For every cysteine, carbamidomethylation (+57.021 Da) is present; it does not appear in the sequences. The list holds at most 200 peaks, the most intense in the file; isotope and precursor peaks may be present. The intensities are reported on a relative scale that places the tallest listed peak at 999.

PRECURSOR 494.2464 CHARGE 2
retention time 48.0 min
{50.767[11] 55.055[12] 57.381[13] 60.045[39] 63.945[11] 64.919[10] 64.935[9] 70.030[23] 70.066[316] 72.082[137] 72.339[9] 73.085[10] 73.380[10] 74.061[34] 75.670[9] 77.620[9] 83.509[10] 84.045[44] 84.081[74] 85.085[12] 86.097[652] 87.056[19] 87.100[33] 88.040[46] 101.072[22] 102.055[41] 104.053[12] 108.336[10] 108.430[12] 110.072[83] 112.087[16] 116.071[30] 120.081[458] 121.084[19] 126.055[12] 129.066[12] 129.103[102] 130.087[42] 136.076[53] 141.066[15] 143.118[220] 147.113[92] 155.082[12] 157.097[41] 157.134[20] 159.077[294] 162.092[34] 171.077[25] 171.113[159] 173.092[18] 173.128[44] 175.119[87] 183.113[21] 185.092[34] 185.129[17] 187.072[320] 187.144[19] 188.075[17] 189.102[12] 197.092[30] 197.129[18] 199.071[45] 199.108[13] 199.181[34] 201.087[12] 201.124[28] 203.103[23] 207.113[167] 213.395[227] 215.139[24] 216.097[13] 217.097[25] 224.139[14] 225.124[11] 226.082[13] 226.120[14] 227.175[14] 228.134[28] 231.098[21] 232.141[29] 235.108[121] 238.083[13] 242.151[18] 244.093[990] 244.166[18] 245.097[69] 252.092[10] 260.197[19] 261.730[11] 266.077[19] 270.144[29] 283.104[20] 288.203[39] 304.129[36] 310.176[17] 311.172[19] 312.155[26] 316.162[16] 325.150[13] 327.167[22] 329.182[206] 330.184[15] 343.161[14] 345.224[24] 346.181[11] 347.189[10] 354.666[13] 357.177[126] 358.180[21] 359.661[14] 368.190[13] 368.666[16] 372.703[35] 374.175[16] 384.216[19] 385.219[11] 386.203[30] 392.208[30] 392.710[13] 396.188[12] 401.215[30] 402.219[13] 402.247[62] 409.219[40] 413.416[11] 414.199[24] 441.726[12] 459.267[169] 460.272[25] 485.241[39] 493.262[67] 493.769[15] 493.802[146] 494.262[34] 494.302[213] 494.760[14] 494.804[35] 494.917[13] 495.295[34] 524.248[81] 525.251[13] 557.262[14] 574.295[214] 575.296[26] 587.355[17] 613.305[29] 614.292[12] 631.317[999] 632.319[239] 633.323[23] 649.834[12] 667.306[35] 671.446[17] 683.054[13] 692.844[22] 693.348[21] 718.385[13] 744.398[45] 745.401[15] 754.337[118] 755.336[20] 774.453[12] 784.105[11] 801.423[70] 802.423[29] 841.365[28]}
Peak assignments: y1 +R at 175.119, y2 +G at 232.141, y3 +L at 345.224, y4 +G at 402.247, y5 +G at 459.267, y6 +N[Deamidated] at 574.295, y7 +G at 631.317, y7++ at 316.162, y8 +L at 744.398, y8++ at 372.703, y9 +G at 801.423, y9++ at 401.215, b2 +DA at 187.072, b3 +G at 244.093, b4 +L at 357.177, b5 +G at 414.199, y7-NH3 at 614.292, b3-H2O at 226.082, b5-H2O at 396.188, a1 at 88.040, a2 at 159.077, a3 at 216.097, a4 at 329.182, a5 at 386.203, parent-H2O++ at 485.241, internal-AG-CO at 101.072, internal-AG at 129.066, internal-GL-CO at 143.118, internal-GL at 171.113, internal-GLG at 228.134, internal-AGL at 242.151, internal-GLGN[Deamidated] at 343.161, immonium L/I at 86.097, immonium R-NH3 at 112.087, immonium L/I iso1 at 87.100, b2 iso1 at 188.075, b3 iso1 at 245.097, a4 iso1 at 330.184, b4 iso1 at 358.180, y5 iso1 at 460.272, y6 iso1 at 575.296, y7 iso1 at 632.319, y7 iso2 at 633.323, y8 iso1 at 745.401, y9 iso1 at 802.423
Putative IDs:
  DAGLGN[Deamidated]GGLGR, probability 0.99
Mods: deamidation on N6
Formula: C39H66N14O16
Calculated mass: 986.4781 Da
Precursor error: +0.1 ppm
Matched intensity: 55%
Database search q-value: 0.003
Neutral mass: 986.478 Da
Order not shown by the fragments: D1-A2

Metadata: Organism: Cryptococcus neoformans VNI. Cells were broken by bead beating in lysis buffer and the cytoplasmic extract was cleaned on a concentrator gel. Proteins were reduced, alkylated and digested in-gel with trypsin. Label-free nanoLC-MS/MS was run on an EASY-nLC1000 with a Q Exactive HF. Experimental condition: strain: clinical isolate 2807 (VNI); material: cytoplasmic protein extract of yeast cells; medium: minimal medium. Peptides were generated by digestion with trypsin. The spectra were recorded on Q Exactive HF.